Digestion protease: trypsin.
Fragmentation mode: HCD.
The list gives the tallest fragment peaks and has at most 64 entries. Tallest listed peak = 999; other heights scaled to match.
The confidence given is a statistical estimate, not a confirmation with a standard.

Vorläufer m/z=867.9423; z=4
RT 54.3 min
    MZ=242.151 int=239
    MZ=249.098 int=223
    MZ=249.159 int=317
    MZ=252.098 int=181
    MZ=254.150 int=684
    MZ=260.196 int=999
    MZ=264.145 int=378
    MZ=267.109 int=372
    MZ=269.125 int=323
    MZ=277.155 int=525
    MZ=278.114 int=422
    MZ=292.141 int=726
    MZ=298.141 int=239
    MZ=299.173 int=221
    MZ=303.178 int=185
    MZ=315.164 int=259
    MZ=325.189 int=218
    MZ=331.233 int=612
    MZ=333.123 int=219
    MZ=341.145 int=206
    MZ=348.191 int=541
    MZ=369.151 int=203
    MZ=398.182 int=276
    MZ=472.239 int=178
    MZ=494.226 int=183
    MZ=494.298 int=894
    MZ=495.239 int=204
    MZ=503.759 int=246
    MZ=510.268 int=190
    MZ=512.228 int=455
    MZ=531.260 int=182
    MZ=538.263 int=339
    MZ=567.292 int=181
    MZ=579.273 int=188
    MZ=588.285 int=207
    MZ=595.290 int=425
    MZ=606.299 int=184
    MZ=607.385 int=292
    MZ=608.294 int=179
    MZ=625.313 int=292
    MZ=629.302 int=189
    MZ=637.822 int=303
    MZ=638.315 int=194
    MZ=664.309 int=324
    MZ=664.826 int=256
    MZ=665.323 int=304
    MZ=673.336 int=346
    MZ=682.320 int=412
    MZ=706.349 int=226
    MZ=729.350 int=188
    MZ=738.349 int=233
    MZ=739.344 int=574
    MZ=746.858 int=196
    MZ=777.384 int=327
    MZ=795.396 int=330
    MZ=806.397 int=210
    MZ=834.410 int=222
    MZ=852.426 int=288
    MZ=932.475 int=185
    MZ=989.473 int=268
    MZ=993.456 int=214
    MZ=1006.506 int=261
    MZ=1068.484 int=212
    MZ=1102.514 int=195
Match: LSAEHGSLHK[+100.0160]NAM[+15.9949]FVPHYNLNANSIIYALK, probability 0.35
Observed mass: 3467.740 Da
Peak annotations:
254.15 → b3-H2O+
260.20 → y2+
298.14 → b6++
299.17 → LNA internal
331.23 → y3+
333.12 → NAM[+15.9949] internal
348.19 → IYA internal
398.18 → PHY internal
494.30 → y4+
510.27 → a5+
512.23 → PHYN internal
538.26 → b5+
567.29 → a6+
595.29 → b6+
607.39 → y5+
625.31 → PHYNL internal
629.30 → b11-NH3++
637.82 → b11++
664.31 → b7-H2O+
664.83 → b12-NH3++
665.32 → b12-NH3++ iso1
673.34 → b12++
682.32 → b7+
746.86 → b13++
777.38 → b8-H2O+
795.40 → b8+
932.48 → b9+
1068.48 → b18++